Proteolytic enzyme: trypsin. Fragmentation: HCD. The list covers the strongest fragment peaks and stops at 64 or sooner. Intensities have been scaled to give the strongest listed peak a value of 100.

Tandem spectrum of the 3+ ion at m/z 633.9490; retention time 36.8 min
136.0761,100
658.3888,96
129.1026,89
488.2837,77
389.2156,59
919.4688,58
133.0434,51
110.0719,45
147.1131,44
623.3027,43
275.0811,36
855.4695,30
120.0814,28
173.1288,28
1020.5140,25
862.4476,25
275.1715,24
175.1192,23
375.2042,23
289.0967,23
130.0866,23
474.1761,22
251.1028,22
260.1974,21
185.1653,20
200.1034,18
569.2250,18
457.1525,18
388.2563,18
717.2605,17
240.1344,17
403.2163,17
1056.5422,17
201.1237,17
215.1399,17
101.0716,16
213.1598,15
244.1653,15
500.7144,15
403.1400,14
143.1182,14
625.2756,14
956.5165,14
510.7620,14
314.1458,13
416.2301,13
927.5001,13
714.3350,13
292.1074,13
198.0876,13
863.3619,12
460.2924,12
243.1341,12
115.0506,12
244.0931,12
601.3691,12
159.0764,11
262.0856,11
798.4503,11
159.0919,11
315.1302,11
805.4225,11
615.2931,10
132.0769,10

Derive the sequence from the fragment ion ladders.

Converting the precursor at m/z 633.9490 (3+) to neutral mass gives 1898.825 Da.

Reading from the C-terminal end, the y series starts at water plus a proton (19.018):
y1 147.1131: +128.0953 = K
y? 275.1715: +128.0584 = a gap, perhaps Q, or A + G
y? 389.2156: +114.0441 = N
y? 488.2837: +99.0681 = V
y? 601.3691: +113.0854 = L/I
y? 658.3888: +57.0197 = G
y? 805.4225: +147.0337 = M(+15.99)
y? 862.4476: +57.0251 = G
y? 919.4688: +57.0212 = G
y? 1020.5140: +101.0452 = T
End of the y ladder to MH+: 879.32 = a gap that this step does not resolve

From a start of one proton (1.007), the b ions read from the N-terminal end:
b? 115.0506: +114.0433 = tentatively N, or G + G
b? 275.0811: +160.0305 = C(+57.02)
b? 403.1400: +128.0589 = Q
b? 474.1761: +71.0361 = A
b? 717.2605: +243.0844 = a gap, perhaps D + Q, or E + N, or G + W

Across the two ladders, b 717.2605 to the complement of y 1020.5140: 163.07 = Y

The steps fix [114.0433 Da]C[Carbamidomethyl]QA[243.0844 Da]YTGGM[Oxidation]GLVN[128.0584 Da]K, where a mass stands for residues that they leave open. I and L are not distinguished.

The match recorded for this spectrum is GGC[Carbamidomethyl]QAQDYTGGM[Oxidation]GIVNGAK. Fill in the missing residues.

114.0433 = GG (calculated 114.043)
243.0844 = QD (calculated 243.086)
128.0584 = GA (calculated 128.059)
Its calculated mass is 1898.825 Da, and the precursor gives 1898.825.

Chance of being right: 0.99
Identified fragments:
Y immonium	136.0761
y7	658.3888
y1-H2O	129.1026
y5	488.2837
y4	389.2156
y10	919.4688
C(cam) immonium	133.0434
y1	147.1131
b3	275.0811
y10-CH4SO	855.4695
y11	1020.5140
y9	862.4476
y3	275.1715
C[Carbamidomethyl]Q internal	289.0967
y1-NH3	130.0866
b5	474.1761
IV-CO internal	185.1653
QA internal	200.1034
b5-NH3	457.1525
b7	717.2605
y8^2	403.2163
y2-NH3	201.1237
Q immonium	101.0716
IV internal	213.1598
b4	403.1400
y11-CH4SO	956.5165
y11^2	510.7620
b2	115.0506
QD internal	244.0931
y6	601.3691
TG internal	159.0764
GGM[Oxidation] internal	262.0856
y9-CH4SO	798.4503
AQD internal	315.1302
y8	805.4225